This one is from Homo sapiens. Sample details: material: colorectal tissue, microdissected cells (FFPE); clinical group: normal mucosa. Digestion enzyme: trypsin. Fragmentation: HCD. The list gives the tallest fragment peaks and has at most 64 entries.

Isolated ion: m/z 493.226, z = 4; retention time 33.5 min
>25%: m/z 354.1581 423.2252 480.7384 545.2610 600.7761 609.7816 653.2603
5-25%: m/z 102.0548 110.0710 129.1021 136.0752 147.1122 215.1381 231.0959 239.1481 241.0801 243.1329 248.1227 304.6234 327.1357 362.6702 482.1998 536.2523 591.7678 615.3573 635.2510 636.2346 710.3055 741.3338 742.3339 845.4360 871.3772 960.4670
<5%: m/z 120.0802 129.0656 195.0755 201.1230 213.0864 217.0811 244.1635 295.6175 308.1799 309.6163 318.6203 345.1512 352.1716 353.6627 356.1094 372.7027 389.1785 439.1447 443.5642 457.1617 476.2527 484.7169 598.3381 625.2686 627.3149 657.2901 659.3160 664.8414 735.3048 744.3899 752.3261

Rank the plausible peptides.
AGHSENGVEEDTEGRTGPK, probability 99%

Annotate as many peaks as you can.
147.1122: y1; 244.1635: y2; 615.3573: y6; 308.1799: y6^2; 744.3899: y7; 372.7027: y7^2; 845.4360: y8; 423.2252: y8^2; 960.4670: y9; 480.7384: y9^2; 545.2610: y10^2; 609.7816: y11^2; 659.3160: y12^2; 129.0656: b2; 482.1998: b5; 653.2603: b7; 327.1357: b7^2; 752.3261: b8; 129.1021: y1-H2O; 598.3381: y6-NH3; 536.2523: y10-H2O^2; 600.7761: y11-H2O^2; 635.2510: b7-H2O; 636.2346: b7-NH3; 318.6203: b7-NH3^2; 735.3048: b8-NH3; 625.2686: a7; 213.0864: internal TE-H2O; 217.0811: internal SE; 231.0959: internal TE; 102.0548: immonium E; 110.0710: immonium H

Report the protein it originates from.
Opioid growth factor receptor (OGFR, Q9NZT2), residues 493 to 511.

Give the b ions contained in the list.
b2, b5, b7 and b8.

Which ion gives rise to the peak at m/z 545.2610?
m/z 545.2610 is assigned as y10^2, that is, the last 10 residues (EDTEGRTGPK), charge 2+.